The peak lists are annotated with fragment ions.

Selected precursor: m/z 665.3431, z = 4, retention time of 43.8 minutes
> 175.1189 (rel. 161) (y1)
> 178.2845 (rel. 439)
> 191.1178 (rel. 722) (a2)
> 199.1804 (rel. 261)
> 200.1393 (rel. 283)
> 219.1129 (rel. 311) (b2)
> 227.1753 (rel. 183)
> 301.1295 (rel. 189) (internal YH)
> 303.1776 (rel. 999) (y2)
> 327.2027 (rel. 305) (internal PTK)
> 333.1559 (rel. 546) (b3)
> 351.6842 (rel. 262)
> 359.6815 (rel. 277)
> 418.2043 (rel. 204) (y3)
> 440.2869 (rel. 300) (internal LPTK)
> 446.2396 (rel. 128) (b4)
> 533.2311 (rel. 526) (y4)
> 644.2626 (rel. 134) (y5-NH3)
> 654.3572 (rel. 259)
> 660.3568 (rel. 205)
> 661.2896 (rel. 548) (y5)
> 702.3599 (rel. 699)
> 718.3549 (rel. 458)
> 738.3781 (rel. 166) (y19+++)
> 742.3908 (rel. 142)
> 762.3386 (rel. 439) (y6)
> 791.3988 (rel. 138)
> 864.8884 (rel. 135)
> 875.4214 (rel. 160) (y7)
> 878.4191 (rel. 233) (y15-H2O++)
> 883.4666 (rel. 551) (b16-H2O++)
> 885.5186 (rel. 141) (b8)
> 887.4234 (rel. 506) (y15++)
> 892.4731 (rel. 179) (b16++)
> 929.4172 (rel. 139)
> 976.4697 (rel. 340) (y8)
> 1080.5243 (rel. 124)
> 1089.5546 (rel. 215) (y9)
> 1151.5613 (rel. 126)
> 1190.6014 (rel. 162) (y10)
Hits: {"AFNLPTKLPEGYHTLTLTQDDQR": 0.99}
Formula: C118H184N32O38 | Theoretical neutral mass: 2657.3449 Da | Precursor mass error: -0.6 ppm | Bond coverage: 14 of 22 | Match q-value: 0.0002 | From protein: 4-alpha-glucanotransferase (malQ, P15977) | Protein's organism: Escherichia coli | Precursor neutral mass: 2657.343 Da

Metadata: The sample under study is from Escherichia coli. Recorded for this sample: run type: fraction series; strain: K12; material: affinity pull-down eluate from cell lysate; genotype: SPA-tagged nusG; treatment: anti-FLAG pull-down, bait NusG; extract: sulfo-SDA crosslinked tryptic peptides, peptide size exclusion fraction; fraction: SEC fraction 08. The protease used was trypsin. Mass spectrometer: Orbitrap Fusion Lumos.